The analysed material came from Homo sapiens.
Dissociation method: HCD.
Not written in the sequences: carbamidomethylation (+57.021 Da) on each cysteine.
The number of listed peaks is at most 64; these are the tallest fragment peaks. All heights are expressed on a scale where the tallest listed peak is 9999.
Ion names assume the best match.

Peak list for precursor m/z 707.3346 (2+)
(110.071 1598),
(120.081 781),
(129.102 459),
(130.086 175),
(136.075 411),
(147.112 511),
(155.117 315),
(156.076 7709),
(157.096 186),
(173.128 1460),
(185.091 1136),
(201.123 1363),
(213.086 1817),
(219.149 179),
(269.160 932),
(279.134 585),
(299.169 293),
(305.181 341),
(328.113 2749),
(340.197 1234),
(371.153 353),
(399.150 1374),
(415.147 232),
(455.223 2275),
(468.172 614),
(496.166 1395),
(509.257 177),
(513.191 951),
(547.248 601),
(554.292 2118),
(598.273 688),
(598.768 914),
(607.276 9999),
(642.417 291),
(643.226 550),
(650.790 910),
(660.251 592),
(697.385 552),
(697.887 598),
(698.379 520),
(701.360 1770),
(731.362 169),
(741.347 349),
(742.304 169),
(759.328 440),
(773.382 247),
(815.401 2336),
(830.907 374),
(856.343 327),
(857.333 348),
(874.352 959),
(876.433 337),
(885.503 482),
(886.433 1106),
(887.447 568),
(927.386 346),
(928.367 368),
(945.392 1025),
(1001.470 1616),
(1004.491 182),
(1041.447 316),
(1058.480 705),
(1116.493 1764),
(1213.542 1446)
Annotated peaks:
- y1, 156.076
- y2, 269.160
- y3, 340.197
- y4, 455.223
- y5, 554.292
- y6, 701.360
- y7, 815.401
- y8, 886.433
- y9, 1001.470
- y10, 1116.493
- y11, 1213.542
- y11^2, 607.276
- y12^2, 650.790
- b2, 201.123
- y11-H2O^2, 598.273
- y11-NH3^2, 598.768
- a2, 173.128
- internal SP-CO, 157.096
- internal SP, 185.091
- internal PD, 213.086
- internal PDD, 328.113
- internal PDDA, 399.150
- internal SPDD, 415.147
- internal PDDAN, 513.191
- H immonium, 110.071
- F immonium, 120.081
Interpretation: LSPDDANFVDAIH [99%]
Modifications: none; Formula: C62H92N16O22; Mass error: -1.8 ppm; Explained intensity: 75%; Source protein: Hepatic triacylglycerol lipase (LIPC, P11150); Residues: 209-221; Taxon: Homo sapiens; Order not shown by the fragments: none